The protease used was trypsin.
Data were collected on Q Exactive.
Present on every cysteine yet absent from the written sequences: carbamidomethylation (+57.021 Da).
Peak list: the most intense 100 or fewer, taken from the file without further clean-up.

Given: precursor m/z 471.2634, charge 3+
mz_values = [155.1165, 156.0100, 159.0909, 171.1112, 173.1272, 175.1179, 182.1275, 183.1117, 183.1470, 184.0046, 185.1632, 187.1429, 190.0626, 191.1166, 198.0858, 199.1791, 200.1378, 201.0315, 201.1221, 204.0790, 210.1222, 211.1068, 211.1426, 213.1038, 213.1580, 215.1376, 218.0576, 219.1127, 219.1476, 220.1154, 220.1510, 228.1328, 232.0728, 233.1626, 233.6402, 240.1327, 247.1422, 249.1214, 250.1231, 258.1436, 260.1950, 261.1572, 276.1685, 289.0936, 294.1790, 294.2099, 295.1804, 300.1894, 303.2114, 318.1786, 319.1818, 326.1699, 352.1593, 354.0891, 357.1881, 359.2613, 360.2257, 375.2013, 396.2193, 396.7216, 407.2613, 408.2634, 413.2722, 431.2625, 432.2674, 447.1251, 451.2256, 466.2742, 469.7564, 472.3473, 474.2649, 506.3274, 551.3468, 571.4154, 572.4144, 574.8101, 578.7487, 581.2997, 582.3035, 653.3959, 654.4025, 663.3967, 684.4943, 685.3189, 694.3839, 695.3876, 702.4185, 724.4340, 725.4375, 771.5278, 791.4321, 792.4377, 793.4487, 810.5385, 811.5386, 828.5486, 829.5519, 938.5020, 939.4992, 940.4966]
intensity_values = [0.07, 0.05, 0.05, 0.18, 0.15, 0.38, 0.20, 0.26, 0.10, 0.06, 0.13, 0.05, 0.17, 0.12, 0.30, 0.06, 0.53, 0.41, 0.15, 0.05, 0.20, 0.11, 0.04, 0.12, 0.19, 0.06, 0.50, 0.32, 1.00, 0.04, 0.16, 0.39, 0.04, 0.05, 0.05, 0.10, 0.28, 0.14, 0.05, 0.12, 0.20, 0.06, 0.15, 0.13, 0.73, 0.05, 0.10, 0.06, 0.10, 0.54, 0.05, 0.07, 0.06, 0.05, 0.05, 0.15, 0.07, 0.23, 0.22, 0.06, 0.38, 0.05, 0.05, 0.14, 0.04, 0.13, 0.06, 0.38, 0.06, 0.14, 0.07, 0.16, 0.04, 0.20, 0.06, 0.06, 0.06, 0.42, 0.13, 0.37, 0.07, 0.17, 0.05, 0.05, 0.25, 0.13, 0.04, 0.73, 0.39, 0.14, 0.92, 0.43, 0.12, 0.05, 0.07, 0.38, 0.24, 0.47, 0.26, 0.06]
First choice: FVQVFPLDYKR
Confidence in the match: high
Theoretical neutral mass: 1410.7660 Da
Error: +1.7 ppm
Backbone bonds with an ion: 9 of 10
Observed mass: 1410.768 Da
Residues whose order the peaks leave open: F1-V2
Ion assignments:
y1: 175.12
y2: 303.21
y3: 466.27
y3 2+: 233.64
y4: 581.30
y5: 694.38
y6: 791.43
y6 2+: 396.22
y7: 938.50
b2: 247.14
b3: 375.20
b4: 474.26
y9-NH3 2+: 574.81
b3-H2O: 357.19
a2: 219.15
int(PLD): 326.17
a2 isotope: 220.15
y6 2+ isotope: 396.72
y4 isotope: 582.30
y5 isotope: 695.39
y6 isotope: 792.44
y7 isotope: 939.50
y7 2nd isotope: 940.50